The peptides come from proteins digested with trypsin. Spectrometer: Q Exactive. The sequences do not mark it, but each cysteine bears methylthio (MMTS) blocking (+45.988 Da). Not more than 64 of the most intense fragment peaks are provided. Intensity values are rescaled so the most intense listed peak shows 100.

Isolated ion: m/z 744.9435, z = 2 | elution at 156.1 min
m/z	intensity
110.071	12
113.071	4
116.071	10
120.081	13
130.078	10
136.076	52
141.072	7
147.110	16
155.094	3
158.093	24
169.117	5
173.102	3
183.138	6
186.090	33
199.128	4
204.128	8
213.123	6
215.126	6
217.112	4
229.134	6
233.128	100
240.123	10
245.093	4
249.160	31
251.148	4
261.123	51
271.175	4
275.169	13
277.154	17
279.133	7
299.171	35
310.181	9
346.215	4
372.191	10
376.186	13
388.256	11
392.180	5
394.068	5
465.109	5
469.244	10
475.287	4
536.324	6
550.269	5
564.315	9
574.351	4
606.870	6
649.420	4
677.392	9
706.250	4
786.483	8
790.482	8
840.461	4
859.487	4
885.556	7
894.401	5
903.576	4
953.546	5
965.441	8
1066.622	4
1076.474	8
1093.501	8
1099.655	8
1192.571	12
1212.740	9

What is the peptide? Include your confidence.
LYLDVVHLLLYK, near certain

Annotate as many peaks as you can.
- 147.11: y1
- 310.18: y2
- 649.42: y5
- 786.48: y6
- 885.56: y7
- 1099.66: y9
- 1212.74: y10
- 606.87: y10++
- 277.15: b2
- 840.46: b7
- 953.55: b8
- 1066.62: b9
- 249.16: a2
- 392.18: internal YLD
- 110.07: immonium H
- 136.08: immonium Y

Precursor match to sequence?
The calculated m/z comes out at 744.9449, for an error of -1.8 ppm.

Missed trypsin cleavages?
Count: 0.